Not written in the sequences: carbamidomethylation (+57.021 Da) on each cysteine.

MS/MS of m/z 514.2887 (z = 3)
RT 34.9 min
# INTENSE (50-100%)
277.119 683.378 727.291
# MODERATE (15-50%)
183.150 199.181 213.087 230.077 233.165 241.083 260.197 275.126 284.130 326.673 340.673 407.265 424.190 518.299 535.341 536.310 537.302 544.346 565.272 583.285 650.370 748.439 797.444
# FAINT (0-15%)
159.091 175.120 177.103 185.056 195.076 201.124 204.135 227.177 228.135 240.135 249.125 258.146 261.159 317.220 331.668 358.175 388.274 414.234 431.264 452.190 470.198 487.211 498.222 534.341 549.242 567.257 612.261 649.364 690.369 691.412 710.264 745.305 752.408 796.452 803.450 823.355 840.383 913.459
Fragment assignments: 204.14 y2 | 317.22 y3 | 331.67 b7-H2O++ | 340.67 b7++ | 414.23 y4-NH3 | 431.26 y4 | 452.19 b5-H2O | 470.20 b5 | 544.35 y5 | 565.27 b6-H2O | 583.29 b6 | 691.41 y6 | 748.44 y7
Peptide call: GSTHSIPIGFLNLGK (high)
Formula: C70H113N19O20; Calculated monoisotopic mass: 1539.8409 Da; Explained intensity: 18%; Bond coverage: 9 of 14; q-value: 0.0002

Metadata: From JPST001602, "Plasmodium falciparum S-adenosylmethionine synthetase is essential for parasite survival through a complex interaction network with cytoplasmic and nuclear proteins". Sample details: organism: Plasmodium falciparum; strain: NF54; extract: streptavidin pull-down of biotinylated proteins; method: nanoLC-MS/MS Orbitrap Exploris 480 DDA positive mode. Protease used: trypsin. For these spectra the fragmentation method was HCD.